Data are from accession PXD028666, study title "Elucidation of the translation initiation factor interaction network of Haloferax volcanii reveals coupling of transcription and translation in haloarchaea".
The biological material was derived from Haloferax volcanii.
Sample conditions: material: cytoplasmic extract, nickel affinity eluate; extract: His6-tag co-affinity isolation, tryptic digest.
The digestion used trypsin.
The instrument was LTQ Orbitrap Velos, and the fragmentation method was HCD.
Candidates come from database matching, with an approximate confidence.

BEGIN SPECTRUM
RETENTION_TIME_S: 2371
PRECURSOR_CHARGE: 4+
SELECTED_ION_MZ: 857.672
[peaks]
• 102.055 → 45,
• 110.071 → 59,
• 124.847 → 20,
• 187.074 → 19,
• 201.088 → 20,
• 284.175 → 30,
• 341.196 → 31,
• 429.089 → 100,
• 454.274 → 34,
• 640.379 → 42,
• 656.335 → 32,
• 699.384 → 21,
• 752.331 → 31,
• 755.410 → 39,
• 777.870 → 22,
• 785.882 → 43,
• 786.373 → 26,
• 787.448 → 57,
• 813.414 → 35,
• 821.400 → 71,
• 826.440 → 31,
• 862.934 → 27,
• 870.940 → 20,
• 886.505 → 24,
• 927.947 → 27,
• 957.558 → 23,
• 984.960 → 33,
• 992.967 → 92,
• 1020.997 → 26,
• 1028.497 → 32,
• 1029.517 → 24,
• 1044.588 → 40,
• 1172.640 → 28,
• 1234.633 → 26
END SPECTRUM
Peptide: RAIEEGVAYLDAH[Oxidation]EAVEDAEAGASAVFSVLGHK [likely]
Measured neutral mass: 3426.659 Da
Fragment ions: E immonium (102.06), H immonium (110.07), int. EG (187.07), int. EA (201.09), y2 (284.18), y3 (341.20), y4 (454.27), y6 (640.38), b6 (656.34), b7 (755.41), b14++ (785.88), y7 (787.45), b15++ (821.40), b8 (826.44), b16++ (870.94), y8 (886.51), y9 (957.56), b18++ (992.97), b19++ (1028.50), y10 (1044.59), y12 (1172.64)